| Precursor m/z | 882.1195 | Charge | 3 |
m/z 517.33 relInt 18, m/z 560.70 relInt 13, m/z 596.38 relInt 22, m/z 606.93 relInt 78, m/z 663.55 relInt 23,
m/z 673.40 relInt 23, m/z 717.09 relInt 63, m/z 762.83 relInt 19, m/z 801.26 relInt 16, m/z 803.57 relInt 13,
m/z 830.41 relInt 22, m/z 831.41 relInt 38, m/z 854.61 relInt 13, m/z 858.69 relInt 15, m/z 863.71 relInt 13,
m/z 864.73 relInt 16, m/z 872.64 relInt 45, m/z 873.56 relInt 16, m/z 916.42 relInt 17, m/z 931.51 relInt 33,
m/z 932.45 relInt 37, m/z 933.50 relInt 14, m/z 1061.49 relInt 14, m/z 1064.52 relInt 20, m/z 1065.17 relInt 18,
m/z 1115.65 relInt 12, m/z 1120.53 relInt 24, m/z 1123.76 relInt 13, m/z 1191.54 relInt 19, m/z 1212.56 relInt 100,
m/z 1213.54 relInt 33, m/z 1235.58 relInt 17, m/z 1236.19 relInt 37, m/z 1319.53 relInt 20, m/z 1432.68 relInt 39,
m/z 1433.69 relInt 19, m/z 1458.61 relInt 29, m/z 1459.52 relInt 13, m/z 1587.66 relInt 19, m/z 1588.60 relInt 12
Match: FAFINSNVQVAQLPAQDQGVGEGVR
Certainty: highly likely
Modified residues: none | Molecular formula: C116H182N34O37 | Theoretical neutral mass: 2643.3405 Da | Precursor error: -1.5 ppm | Source protein: Elastase, neutrophil expressed (ELANE, A0A8D1C199)
Annotated peaks:
m/z 517.33 relInt 18 ion y(5), m/z 560.70 relInt 13 ion ?, m/z 596.38 relInt 22 ion b(11) 2+, m/z 606.93 relInt 78 ion y(12) 2+, m/z 663.55 relInt 23 ion y(13) 2+,
m/z 673.40 relInt 23 ion y(7), m/z 717.09 relInt 63 ion b(13) 2+, m/z 762.83 relInt 19 ion y(15) 2+, m/z 801.26 relInt 16 ion y(8) or b(15) 2+, m/z 803.57 relInt 13 ion y(16)-H2O 2+,
m/z 830.41 relInt 22 ion ?, m/z 831.41 relInt 38 ion ?, m/z 854.61 relInt 13 ion ?, m/z 858.69 relInt 15 ion ?, m/z 863.71 relInt 13 ion ?,
m/z 864.73 relInt 16 ion b(16) 2+, m/z 872.64 relInt 45 ion ?, m/z 873.56 relInt 16 ion ?, m/z 916.42 relInt 17 ion y(9), m/z 931.51 relInt 33 ion ?,
m/z 932.45 relInt 37 ion ?, m/z 933.50 relInt 14 ion ?, m/z 1061.49 relInt 14 ion ?, m/z 1064.52 relInt 20 ion b(20) 2+, m/z 1065.17 relInt 18 ion ?,
m/z 1115.65 relInt 12 ion y(11), m/z 1120.53 relInt 24 ion b(10), m/z 1123.76 relInt 13 ion ?, m/z 1191.54 relInt 19 ion b(11), m/z 1212.56 relInt 100 ion y(12),
m/z 1213.54 relInt 33 ion ?, m/z 1235.58 relInt 17 ion b(24) 2+, m/z 1236.19 relInt 37 ion ?, m/z 1319.53 relInt 20 ion b(12), m/z 1432.68 relInt 39 ion b(13),
m/z 1433.69 relInt 19 ion b(13) iso1, m/z 1458.61 relInt 29 ion ?, m/z 1459.52 relInt 13 ion ?, m/z 1587.66 relInt 19 ion ?, m/z 1588.60 relInt 12 ion ?

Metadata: Digestion enzyme: trypsin. Fragmentation: CID; instrument: LTQ Orbitrap Velos. Fragment tolerance: 0.5 m/z.